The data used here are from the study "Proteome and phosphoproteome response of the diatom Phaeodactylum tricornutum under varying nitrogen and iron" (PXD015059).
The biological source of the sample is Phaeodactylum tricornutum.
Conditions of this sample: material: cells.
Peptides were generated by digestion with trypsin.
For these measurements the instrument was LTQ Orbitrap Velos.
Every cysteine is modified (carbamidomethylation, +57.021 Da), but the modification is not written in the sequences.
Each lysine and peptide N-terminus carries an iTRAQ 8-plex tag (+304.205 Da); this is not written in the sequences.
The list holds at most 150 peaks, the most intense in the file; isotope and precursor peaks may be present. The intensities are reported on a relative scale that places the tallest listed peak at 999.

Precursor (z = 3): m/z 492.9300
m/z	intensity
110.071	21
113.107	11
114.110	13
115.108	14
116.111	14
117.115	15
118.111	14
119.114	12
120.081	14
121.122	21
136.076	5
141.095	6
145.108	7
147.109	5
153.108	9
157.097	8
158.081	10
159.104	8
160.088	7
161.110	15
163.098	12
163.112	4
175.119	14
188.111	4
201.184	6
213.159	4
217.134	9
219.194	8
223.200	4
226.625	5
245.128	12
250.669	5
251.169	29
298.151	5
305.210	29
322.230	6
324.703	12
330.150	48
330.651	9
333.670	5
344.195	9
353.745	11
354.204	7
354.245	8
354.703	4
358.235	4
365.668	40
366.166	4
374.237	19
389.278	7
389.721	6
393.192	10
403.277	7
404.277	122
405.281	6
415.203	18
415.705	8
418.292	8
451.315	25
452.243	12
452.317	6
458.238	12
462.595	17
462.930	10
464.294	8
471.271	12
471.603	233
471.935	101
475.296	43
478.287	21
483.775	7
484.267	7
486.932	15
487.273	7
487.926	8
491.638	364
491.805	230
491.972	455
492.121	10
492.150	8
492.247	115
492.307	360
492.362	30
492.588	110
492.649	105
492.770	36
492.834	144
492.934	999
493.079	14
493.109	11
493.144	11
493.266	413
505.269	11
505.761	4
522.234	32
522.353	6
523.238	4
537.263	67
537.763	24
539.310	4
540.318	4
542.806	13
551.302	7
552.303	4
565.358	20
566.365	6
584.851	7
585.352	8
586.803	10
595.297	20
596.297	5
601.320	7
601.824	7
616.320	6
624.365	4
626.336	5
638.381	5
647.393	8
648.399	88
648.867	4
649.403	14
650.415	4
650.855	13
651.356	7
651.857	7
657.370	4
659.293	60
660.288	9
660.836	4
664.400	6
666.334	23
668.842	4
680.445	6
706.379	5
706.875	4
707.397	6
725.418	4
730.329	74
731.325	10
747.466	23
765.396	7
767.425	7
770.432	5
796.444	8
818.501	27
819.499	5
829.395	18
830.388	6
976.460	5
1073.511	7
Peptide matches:
* VPFVAHEM[+15.9949]AR | 0.90
Modifications: oxidation on M8
Chemical formula: C59[13C]7H105N18[15N]O17S
Theoretical neutral mass: 1475.7862 Da
Error: -12.2 ppm
Matched intensity: 44%
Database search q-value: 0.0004
Protein: Phosphoglycerate mutase (PHATRDRAFT_9956, B7FRV1)
Annotated peaks: 110.07 [imm. H]; 113.11 [tag reporter]; 114.11 [tag reporter]; 115.11 [tag reporter]; 116.11 [tag reporter]; 117.12 [tag reporter]; 118.11 [tag reporter]; 119.11 [tag reporter]; 121.12 [tag reporter]; 175.12 [y1]; 217.13 [int PF-CO]; 245.13 [int PF]; 298.15 [y5-CH4SO 2+]; 305.21 [whole tag]; 330.15 [y5 2+]; 330.65 [y5 2+ isotope]; 333.67 [y6-CH4SO 2+]; 344.20 [int PFV]; 365.67 [y6 2+]; 366.17 [y6 2+ isotope]; 393.19 [y3]; 404.28 [b1]; 405.28 [b1 isotope]; 415.20 [y7 2+]; 415.71 [y7 2+ isotope]; 458.24 [y4-CH4SO]; 471.60 [precursor-CH4SO 3+]; 471.94 [precursor-CH4SO 3+ isotope]; 478.29 [b6 2+]; 486.93 [precursor-H2O 3+]; 492.93 [precursor 3+]; 522.23 [y4]; 523.24 [y4 isotope]; 537.26 [y9 2+]; 537.76 [y9 2+ isotope]; 542.81 [b7 2+]; 595.30 [y5-CH4SO]; 596.30 [y5-CH4SO isotope]; 616.32 [b8 2+]; 648.40 [b3]; 649.40 [b3 isotope]; 659.29 [y5]; 666.33 [y6-CH4SO]; 730.33 [y6]; 747.47 [b4]; 765.40 [y7-CH4SO]; 818.50 [b5]; 819.50 [b5 isotope]; 829.40 [y7]; 976.46 [y8]; 1073.51 [y9]